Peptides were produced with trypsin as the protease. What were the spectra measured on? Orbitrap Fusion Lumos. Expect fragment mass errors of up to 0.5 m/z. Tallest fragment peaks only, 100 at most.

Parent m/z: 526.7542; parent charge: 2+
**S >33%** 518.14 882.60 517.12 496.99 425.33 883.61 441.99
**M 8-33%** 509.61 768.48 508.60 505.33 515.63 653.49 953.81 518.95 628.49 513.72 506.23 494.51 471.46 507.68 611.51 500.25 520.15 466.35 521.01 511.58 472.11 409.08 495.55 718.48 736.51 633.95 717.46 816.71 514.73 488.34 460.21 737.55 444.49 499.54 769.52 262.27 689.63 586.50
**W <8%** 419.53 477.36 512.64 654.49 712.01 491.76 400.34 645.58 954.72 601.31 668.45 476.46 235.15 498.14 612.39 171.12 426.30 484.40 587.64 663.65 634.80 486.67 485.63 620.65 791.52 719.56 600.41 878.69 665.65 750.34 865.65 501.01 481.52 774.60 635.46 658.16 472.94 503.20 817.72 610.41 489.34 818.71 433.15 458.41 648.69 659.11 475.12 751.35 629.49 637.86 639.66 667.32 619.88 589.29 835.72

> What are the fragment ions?
y2 262.27
y3 425.33
y5 653.49
y6 768.48
y7 882.60
y7++ 441.99
b4 400.34
b6 628.49
b7 791.52
b8 878.69
y5-H2O 635.46
b6-H2O 610.41
b6-NH3 611.51
a6 600.41
precursor-H2O++ 518.14
y3 iso1 426.30
b6-NH3 iso1 612.39
b6 iso1 629.49
y5 iso1 654.49
y6 iso1 769.52
y7 iso1 883.61

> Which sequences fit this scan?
{"VANDEVYSR": "99%"}

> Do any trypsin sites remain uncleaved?
No missed sites.

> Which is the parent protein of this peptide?
Serine hydroxymethyltransferase (SELMODRAFT_271551, D8SGB5), residues 44 to 52; it is shared, with other genes numbering 1.

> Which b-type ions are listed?
b4, b6, b7 and b8.